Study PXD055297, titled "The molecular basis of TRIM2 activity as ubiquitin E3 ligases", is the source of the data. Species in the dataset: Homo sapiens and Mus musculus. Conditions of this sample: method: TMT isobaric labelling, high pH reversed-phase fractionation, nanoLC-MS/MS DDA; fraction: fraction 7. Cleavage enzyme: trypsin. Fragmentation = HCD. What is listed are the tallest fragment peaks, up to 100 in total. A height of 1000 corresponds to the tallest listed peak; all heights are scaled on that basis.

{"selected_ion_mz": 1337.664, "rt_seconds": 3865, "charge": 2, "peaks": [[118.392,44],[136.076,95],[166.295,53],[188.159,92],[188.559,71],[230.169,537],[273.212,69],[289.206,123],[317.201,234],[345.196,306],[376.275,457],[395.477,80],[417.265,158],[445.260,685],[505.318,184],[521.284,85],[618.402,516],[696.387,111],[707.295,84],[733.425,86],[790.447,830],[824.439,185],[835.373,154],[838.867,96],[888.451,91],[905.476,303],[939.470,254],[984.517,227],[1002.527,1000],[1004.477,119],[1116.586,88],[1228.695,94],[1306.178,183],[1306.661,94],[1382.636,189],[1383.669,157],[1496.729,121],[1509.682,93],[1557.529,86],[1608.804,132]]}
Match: [TMT6plex]-SQPM[Oxidation]AQDSGPSDLLPN[Deamidated]GDLEK[TMT6plex] [fairly confident] or [TMT6plex]-SQP[Oxidation]MAQDSGPSDLLPN[Deamidated]GDLEK[TMT6plex] [doubtful]
The doubt is over which residue is modified.
Bond coverage: 11 of 20 | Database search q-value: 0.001 | Source protein: DNA (cytosine-5)-methyltransferase 3A (Dnmt3a, O88508) | Species: Mus musculus | Order taken from the database: P3-Q6, D7-D12
Ions assigned (top candidate):
- y7, 1002.527
- y5, 790.447
- b2, 445.260
- tag ion, 230.169
- y3, 618.402
- y1, 376.275
- y6, 905.476
- b7-CH4SO, 939.470
- b1, 317.201
- y7-H2O, 984.517
- b12-CH4SO, 1382.636
- b6-CH4SO, 824.439
- y2, 505.318
- a2, 417.265
- b14-CH4SO, 1608.804
- a1, 289.206
- b5-CH4SO, 696.387
- y9, 1228.695
- b6, 888.451
- y4, 733.425